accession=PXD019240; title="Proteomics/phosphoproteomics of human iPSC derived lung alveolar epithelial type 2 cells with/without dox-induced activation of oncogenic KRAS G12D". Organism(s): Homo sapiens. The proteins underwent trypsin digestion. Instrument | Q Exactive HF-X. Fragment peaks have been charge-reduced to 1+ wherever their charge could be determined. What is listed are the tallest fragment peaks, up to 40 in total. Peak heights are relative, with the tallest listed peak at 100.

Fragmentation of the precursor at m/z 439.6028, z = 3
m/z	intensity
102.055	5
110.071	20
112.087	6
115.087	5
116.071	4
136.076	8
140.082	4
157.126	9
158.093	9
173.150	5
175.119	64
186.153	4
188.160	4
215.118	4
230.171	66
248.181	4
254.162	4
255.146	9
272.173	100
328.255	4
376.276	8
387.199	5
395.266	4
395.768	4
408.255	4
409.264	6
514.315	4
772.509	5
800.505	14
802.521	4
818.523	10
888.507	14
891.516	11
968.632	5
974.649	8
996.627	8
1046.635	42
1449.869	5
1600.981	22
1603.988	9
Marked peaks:
y1 175.12
y2 272.17
y3 387.20
b3++ 409.26
y1-NH3 158.09
y2-H2O 254.16
y2-NH3 255.15
b3-NH3 800.51
b5-H2O++ 514.32
immonium E 102.06
immonium R-NH3 112.09
intact tag 230.17
Candidates, best first:
1) [TMT6plex]-TK[TMT6plex]ELDPR | confident
Modified residues: a TMT 6/10/11-plex tag on the N-terminus and a TMT 6/10/11-plex tag on K2 | Chemical formula: C52[13C]8H103N13[15N]2O17 | Monoisotopic mass: 1315.7865 Da | Precursor error: +0.0 ppm | Matched intensity: 55% | Bonds covered: 4 of 6 | Protein's organism: Homo sapiens | Residues whose order the peaks leave open: T1-E3